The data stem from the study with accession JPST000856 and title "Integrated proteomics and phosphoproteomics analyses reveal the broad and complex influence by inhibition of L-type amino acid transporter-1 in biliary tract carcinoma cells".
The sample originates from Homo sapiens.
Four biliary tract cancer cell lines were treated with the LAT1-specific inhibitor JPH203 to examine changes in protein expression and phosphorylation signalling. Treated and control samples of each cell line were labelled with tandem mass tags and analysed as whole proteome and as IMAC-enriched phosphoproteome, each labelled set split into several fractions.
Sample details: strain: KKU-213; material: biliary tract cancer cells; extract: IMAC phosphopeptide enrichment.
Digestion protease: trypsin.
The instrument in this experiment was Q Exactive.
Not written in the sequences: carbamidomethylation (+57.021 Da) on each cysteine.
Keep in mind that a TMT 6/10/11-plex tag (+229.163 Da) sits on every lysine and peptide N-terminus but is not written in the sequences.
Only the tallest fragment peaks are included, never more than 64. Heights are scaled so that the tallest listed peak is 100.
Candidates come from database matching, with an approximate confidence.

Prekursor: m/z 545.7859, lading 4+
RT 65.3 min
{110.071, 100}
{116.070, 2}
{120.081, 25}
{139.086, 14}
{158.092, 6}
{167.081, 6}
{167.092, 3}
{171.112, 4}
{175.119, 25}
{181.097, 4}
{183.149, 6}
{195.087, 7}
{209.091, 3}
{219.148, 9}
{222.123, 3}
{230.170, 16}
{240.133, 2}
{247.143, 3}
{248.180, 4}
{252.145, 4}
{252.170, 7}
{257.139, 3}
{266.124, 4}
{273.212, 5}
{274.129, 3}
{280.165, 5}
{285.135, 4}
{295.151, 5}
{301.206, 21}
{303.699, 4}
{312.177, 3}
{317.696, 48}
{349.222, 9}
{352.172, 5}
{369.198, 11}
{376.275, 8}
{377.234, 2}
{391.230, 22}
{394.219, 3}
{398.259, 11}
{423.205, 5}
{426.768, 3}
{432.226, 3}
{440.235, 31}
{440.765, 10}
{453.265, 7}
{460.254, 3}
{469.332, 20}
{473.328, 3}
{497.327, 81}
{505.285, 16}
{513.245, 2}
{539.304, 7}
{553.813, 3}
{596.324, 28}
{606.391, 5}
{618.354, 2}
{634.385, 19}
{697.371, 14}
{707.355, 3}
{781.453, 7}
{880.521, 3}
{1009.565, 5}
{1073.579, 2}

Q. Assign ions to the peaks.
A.
y1 +R	175.119
y2 +H	312.177
y3 +G	369.198
y4 +A	440.235
y5 +V	539.304
y6 +G	596.324
y7 +T	697.371
b1 +A	301.206
b2 +P	398.259
b3 +V	497.327
b4 +H	634.385
b4++	317.696
b5 +F	781.453
b5++	391.230
b6 +V	880.521
b6++	440.765
b7 +E	1009.565
b7++	505.285
b8++ +P	553.813
y1-NH3	158.092
y2-NH3	295.151
y3-NH3	352.172
y4-NH3	423.205
y9-H3PO4++	432.226
y11-H3PO4	1073.579
a1	273.212
a3	469.332
a4	606.391
internal GH-CO	167.092
internal VA	171.112
internal GH	195.087
internal FV-CO	219.148
internal FV	247.143
internal HF-CO	257.139
internal AGH	266.124
internal HF	285.135
internal HFVE	513.245
imm(H)	110.071
imm(F)	120.081
cleaved tag	230.170

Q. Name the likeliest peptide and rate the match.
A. APVHFVEPLS[+79.9663]PTGVAGHR
Confidence: 98%
Also possible: none

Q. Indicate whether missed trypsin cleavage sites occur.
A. Count: 0.

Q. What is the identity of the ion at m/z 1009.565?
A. Identity of m/z 1009.565: b7 - the first 7 residues (APVHFVE), charge 1+.

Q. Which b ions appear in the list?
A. b1, b2, b3, b4, b5, b6, b7 and b8.